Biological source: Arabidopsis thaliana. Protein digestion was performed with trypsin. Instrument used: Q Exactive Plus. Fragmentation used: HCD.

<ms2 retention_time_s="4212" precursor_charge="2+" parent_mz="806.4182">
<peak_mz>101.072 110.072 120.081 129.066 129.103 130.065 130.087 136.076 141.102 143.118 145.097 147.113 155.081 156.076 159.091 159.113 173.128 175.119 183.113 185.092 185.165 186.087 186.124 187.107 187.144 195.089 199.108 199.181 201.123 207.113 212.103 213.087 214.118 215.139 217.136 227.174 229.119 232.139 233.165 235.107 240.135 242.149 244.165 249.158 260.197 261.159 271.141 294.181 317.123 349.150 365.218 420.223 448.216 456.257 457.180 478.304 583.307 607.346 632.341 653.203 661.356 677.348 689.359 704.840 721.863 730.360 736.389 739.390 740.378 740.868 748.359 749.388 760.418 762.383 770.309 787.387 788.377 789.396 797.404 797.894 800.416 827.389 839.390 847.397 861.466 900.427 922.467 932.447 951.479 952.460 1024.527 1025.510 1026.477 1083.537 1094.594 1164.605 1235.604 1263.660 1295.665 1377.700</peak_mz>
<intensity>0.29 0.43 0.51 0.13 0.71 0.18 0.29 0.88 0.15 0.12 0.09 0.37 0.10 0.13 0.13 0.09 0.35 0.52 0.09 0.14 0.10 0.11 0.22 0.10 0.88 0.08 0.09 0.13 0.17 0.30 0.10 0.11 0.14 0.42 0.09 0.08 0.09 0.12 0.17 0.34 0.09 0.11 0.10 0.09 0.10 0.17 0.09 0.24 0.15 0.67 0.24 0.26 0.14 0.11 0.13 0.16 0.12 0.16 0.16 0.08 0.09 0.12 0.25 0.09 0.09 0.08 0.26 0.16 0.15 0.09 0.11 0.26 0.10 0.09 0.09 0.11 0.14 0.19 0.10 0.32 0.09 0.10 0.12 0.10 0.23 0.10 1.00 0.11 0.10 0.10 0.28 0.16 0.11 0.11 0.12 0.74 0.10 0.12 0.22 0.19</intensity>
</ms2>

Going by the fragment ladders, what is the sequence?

Taking the precursor at m/z 806.4182 with its charge of 2+, we get a neutral mass of 1610.822 Da.

The y-ion series, read from the C-terminus, with a start of 19.018 (water plus a proton):
y1 147.113: +128.095 = K
y2 294.181: +147.068 = F
y3 365.218: +71.037 = A
y4 478.304: +113.086 = L/I
y5 607.346: +129.042 = E
y6 736.389: +129.043 = E
y7 922.467: +186.078 = W
y? 1164.605: +242.138 = tentatively E + L/I, or K + N, order unknown
y? 1263.660: +99.055 = V
y? 1377.700: +114.040 = N
From the end of the y ladder to the whole peptide (MH+): 234.13 = tentatively H + P, order unknown

The b-ion series, read from the N-terminus, with a start of 1.007 (one proton):
b2 235.107: +234.100 = tentatively A + Y, or F + S, or H + P, order unknown
b3 349.150: +114.043 = N
b4 448.216: +99.066 = V

Partial sequence: {234.100}NV{242.138}WEELAFK. L stands for leucine or isoleucine, which have the same mass.

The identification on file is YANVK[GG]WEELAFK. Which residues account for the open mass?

234.100: YA, 234.100 by calculation
242.138: K[GG], 242.138 by calculation
Calculated mass 1610.809 Da; observed 1610.822 Da.

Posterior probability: 0.90
What each peak is: 120.081 -> imm F | 129.103 -> y(1)-18 | 130.087 -> y(1)-17 | 136.076 -> imm Y | 147.113 -> y(1) | 159.091 -> imm W | 207.113 -> a(2) | 235.107 -> b(2) | 294.181 -> y(2) | 349.150 -> b(3) | 365.218 -> y(3) | 420.223 -> a(4) | 448.216 -> b(4) | 456.257 -> int. NVK[GG] | 478.304 -> y(4) | 607.346 -> y(5) | 632.341 -> y(9)^2 | 689.359 -> y(10)^2 | 736.389 -> y(6) | 797.404 -> precursor-18^2 | 797.894 -> precursor-17^2 | 922.467 -> y(7) | 1164.605 -> y(8) | 1263.660 -> y(9) | 1377.700 -> y(10)